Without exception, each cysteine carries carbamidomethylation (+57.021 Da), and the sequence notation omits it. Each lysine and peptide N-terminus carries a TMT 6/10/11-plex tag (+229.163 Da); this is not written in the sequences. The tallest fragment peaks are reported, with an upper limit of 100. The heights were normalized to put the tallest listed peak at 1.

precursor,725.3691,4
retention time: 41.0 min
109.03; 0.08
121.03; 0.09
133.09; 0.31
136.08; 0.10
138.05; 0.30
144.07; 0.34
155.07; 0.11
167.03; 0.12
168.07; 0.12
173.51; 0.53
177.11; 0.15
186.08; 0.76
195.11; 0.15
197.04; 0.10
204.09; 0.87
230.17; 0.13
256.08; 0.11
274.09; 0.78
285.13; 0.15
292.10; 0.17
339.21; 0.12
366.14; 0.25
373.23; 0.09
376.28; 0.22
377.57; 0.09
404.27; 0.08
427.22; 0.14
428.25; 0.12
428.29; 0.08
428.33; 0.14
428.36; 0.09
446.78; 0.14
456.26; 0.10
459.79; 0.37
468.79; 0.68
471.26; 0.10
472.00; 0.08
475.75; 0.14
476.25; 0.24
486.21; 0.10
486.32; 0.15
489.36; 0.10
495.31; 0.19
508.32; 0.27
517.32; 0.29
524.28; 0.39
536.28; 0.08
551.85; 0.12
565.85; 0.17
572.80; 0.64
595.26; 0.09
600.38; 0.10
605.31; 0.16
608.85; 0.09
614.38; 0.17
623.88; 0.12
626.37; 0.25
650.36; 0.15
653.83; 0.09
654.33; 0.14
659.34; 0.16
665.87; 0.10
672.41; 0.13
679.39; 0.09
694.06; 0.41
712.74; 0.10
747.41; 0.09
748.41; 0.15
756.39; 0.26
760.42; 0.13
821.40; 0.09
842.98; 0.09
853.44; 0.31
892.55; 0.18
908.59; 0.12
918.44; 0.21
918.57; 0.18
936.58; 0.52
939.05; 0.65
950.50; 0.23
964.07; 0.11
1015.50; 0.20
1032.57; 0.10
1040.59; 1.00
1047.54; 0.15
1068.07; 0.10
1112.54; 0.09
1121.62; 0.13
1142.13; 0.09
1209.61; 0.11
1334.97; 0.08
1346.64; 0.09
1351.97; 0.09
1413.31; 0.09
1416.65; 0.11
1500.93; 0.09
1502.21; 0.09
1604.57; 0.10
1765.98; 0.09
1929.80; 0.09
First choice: no peptide assigned

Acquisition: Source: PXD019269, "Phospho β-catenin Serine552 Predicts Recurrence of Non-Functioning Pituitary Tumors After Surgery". Material from Homo sapiens was analysed. Recorded for this sample: material: pituitary tumour tissue; clinical group: non-functioning pituitary tumour; extract: TiO2 phosphopeptide enrichment; tmt channels: non-invasive/non-recurrent (126), invasive (127, 129), recurrent (130); fraction: bRPLC fraction 8. Digestion protease: trypsin. The peptide ions were fragmented by HCD; the mass spectrometer was LTQ Orbitrap.